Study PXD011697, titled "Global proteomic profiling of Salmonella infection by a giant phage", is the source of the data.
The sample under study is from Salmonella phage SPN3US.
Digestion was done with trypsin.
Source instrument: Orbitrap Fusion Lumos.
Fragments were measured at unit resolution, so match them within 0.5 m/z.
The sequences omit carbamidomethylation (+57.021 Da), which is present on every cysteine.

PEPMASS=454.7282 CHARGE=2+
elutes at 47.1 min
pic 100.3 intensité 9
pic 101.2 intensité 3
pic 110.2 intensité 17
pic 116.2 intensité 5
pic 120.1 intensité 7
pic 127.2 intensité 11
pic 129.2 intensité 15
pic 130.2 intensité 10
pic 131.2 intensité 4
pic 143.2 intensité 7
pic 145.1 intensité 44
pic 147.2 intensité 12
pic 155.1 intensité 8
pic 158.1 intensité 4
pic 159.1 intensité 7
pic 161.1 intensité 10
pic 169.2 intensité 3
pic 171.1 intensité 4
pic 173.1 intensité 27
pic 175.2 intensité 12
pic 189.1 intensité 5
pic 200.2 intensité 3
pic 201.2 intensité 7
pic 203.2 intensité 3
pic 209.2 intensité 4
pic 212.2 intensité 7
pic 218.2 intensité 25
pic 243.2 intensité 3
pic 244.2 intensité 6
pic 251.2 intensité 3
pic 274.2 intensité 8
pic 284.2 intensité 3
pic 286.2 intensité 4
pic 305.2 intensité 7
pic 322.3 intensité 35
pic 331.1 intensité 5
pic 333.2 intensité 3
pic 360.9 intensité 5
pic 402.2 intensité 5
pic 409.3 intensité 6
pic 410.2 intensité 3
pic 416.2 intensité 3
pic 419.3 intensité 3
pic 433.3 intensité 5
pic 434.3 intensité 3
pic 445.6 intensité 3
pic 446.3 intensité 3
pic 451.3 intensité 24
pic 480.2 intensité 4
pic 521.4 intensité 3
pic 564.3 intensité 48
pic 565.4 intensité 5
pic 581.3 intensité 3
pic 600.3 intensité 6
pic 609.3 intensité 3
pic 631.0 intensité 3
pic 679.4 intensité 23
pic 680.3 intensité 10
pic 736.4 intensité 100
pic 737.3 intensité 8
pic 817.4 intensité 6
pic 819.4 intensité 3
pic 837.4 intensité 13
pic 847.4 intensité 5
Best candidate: ATGDLEFR
Estimated probability: 99%
Elemental formula: C39H61N11O14
Precursor error: +2.1 ppm
Share of listed intensity explained: 59%
Bonds covered: 7 of 7
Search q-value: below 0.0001
Order not fixed by the main ion series: none
Labelled peaks:
| m/z | ion |
|---|---|
| 736.4 | y6 |
| 564.3 | y4 |
| 145.1 | a2 |
| 322.3 | y2 |
| 173.1 | b2 |
| 451.3 | y3 |
| 679.4 | y5 |
| 837.4 | y7 |
| 175.2 | y1 |
| 680.3 | y5+i |
| 155.1 | b2-H2O |
| 737.3 | y6+i |
| 305.2 | y2-NH3 |
| 212.2 | b3-H2O |
| 120.1 | Imm-F |
| 433.3 | y3-H2O |
| 565.4 | y4+i |
| 158.1 | y1-NH3 |
| 819.4 | y7-H2O |